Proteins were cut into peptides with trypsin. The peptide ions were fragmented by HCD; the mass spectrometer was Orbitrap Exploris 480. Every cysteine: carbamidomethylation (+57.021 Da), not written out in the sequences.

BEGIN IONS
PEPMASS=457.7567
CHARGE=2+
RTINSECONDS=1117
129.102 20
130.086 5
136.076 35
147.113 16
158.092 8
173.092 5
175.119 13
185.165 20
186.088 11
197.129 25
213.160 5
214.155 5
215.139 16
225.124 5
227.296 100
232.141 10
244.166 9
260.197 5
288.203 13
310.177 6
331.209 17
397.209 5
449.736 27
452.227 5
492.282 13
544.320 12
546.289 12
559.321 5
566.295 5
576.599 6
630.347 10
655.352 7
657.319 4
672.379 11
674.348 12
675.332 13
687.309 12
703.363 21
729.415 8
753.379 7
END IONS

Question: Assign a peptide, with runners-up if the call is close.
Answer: ELQNVVGR, 99%

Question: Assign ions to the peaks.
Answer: y1-NH3 158.092; y1 175.119; a2 215.139; b2-H2O 225.124; y2 232.141; y3 331.209; y5 544.320; b5-H2O 566.295; y6-NH3 655.352; y6 672.379

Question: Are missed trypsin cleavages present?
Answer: No site was missed.